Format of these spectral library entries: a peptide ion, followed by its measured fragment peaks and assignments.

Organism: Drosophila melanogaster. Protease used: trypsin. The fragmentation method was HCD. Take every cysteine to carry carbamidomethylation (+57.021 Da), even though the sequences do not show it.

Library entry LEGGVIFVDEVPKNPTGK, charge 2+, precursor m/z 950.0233
• {129.103, 226} "y1-18"
• {136.076, 139}
• {147.114, 109} "y1"
• {175.120, 112}
• {210.775, 383}
• {210.789, 687}
• {210.799, 272}
• {210.808, 205}
• {210.817, 143}
• {210.825, 98}
• {214.120, 165} "GGV internal"
• {215.140, 139} "a2"
• {233.130, 106}
• {243.135, 270} "b2"
• {249.125, 145}
• {303.404, 273}
• {315.168, 116}
• {318.129, 104}
• {325.152, 106}
• {327.204, 135} "GGVI internal"
• {343.163, 202} "EGGV internal"
• {357.179, 160} "b4"
• {390.168, 137}
• {402.236, 402} "y4"
• {411.226, 105}
• {413.241, 245}
• {428.253, 291} "a5"
• {438.235, 114} "b5-18"
• {456.247, 453} "b5"
• {516.280, 153} "y5"
• {603.317, 105}
• {741.429, 999} "y7"
• {840.498, 151} "y8"
• {969.544, 174} "y9"
• {1084.567, 434} "y10"
• {1183.635, 331} "y11"
• {1274.617, 164}
• {1330.706, 530} "y12"
• {1349.671, 136}
• {1443.786, 210} "y13"
Conf.: 99%